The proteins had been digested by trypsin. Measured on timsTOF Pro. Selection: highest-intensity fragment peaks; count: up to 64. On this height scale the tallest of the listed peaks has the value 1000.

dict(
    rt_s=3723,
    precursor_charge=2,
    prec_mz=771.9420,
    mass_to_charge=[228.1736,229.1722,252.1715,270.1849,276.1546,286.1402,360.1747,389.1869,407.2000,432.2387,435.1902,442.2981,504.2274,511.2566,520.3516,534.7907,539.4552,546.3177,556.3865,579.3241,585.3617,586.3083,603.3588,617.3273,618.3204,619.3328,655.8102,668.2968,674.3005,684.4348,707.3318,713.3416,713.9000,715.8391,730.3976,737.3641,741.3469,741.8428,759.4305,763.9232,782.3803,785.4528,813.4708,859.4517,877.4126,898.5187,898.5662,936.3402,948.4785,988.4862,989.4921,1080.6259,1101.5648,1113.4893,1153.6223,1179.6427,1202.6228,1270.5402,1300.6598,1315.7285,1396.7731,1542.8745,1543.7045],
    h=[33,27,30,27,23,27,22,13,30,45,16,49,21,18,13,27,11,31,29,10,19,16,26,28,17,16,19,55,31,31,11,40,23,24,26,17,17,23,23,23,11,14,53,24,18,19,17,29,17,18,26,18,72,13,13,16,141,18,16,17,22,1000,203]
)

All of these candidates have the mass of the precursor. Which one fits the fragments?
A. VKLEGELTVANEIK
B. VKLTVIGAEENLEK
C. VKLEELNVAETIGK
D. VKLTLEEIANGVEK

D = VKLTLEEIANGVEK.

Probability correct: 99%
Ion assignments: 228.1736 = b2, 276.1546 = y2, 286.1402 = internal GVE, 432.2387 = y4, 442.2981 = b4, 617.3273 = y6, 684.4348 = b6, 713.9000 = y13-NH3++, 730.3976 = y7, 813.4708 = b7, 859.4517 = y8, 988.4862 = y9, 1101.5648 = y10, 1202.6228 = y11, 1315.7285 = y12, 1396.7731 = b13, 1542.8745 = prec